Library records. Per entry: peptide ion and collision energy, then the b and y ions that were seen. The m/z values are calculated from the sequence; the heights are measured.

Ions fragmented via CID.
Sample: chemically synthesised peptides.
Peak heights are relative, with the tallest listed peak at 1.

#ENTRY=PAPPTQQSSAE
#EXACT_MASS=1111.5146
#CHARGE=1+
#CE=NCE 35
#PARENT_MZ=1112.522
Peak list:
720.367:0.020 = b7
894.432:0.020 = b9
944.432:1.000 = y9
965.469:0.070 = b10
1015.469:0.010 = y10

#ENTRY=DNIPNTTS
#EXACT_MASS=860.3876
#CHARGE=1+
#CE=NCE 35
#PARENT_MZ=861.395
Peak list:
519.241:1.000 = y5
554.257:0.020 = b5
632.325:0.070 = y6
655.305:0.100 = b6
746.368:0.010 = y7
756.352:0.520 = b7

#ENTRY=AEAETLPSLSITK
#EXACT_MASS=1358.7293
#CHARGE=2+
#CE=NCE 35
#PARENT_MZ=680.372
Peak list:
201.087:0.020 = b2
248.160:0.010 = y2
272.124:0.030 = b3
361.245:0.010 = y3
373.226:0.020 = y7++
401.167:0.050 = b4
448.277:0.060 = y4
502.214:0.050 = b5
561.361:0.010 = y5
580.332:0.110 = y11++
615.298:0.390 = b6
648.393:0.020 = y6
745.445:1.000 = y7
858.529:0.170 = y8
912.467:0.040 = b9
959.577:0.190 = y9
999.499:0.010 = b10
1088.620:0.060 = y10
1159.657:0.080 = y11

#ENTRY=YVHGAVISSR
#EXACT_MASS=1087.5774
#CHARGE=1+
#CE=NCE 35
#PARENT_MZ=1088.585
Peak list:
349.183:0.030 = y3
400.198:0.070 = b3
457.219:0.080 = b4
462.267:0.050 = y4
528.257:0.410 = b5
561.336:0.030 = y5
627.325:1.000 = b6
632.373:0.010 = y6
689.394:0.190 = y7
740.409:0.700 = b7
826.453:0.120 = y8
827.441:0.280 = b8
914.473:0.220 = b9

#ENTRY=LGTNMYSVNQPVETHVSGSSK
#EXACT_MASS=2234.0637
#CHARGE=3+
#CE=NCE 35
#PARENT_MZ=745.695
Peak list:
272.160:0.030 = b3
351.182:0.020 = y7++
386.203:0.020 = b4
401.706:0.020 = y8++
465.230:0.070 = y5
466.228:0.040 = y9++
515.762:0.020 = y10++
517.244:0.090 = b5
564.299:0.280 = y6
628.318:0.040 = y12++
680.307:0.070 = b6
685.339:0.150 = y13++
701.358:0.080 = y7
734.873:0.180 = y14++
767.339:0.010 = b7
778.389:0.530 = y15++
802.405:0.060 = y8
836.393:0.030 = b15++
859.921:1.000 = y16++
866.408:0.030 = b8
885.928:0.020 = b16++
925.441:0.200 = y17++
929.444:0.020 = b17++
931.448:0.090 = y9
957.954:0.020 = b18++
980.451:0.020 = b9
982.463:0.150 = y18++
1001.470:0.010 = b19++
1030.516:0.030 = y10
1032.986:0.030 = y19++
1044.986:0.020 = b20++
1061.497:0.070 = y20++
1108.509:0.040 = b10
1127.569:0.170 = y11